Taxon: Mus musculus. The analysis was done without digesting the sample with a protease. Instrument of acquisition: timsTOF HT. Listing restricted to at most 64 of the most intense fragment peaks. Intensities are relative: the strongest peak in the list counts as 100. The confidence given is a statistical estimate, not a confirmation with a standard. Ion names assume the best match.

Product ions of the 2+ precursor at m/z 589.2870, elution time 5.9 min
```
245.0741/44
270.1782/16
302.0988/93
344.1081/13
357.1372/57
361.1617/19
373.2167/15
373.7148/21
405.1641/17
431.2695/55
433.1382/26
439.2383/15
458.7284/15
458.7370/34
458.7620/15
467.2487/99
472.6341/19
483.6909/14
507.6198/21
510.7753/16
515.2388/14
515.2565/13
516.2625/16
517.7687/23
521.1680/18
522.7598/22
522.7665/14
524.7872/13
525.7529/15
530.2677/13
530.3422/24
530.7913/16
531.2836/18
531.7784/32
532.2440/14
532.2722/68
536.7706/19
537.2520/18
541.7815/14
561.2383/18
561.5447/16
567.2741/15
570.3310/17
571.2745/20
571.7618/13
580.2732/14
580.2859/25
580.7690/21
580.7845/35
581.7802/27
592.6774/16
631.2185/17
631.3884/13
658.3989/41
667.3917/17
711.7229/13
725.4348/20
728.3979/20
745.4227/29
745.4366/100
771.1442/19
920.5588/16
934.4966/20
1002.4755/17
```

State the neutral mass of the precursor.
A neutral mass of 1176.559 Da follows from (m/z − 1.00728) × 2.

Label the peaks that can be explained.
431.2695 (y3 +RKQ) | 530.3422 (y4 +V) | 658.3989 (y5 +Q) | 745.4366 (y6 +S) | 373.2167 (y6²⁺) | 467.2487 (y8²⁺ +GM) | 531.7784 (y9²⁺ +E) | 245.0741 (b2 +DE) | 302.0988 (b3 +G) | 433.1382 (b4 +M) | 728.3979 (y6-NH3) | 458.7370 (y8-NH3²⁺) | 522.7665 (y9-H2O²⁺) | 580.2859 (precursor-H2O²⁺) | 580.7690 (precursor-NH3²⁺) | 580.7845 (precursor-H2O²⁺ iso1)

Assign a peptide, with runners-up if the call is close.
DEGMSQVRKQ
Est. probability: 99%
Could also be: none found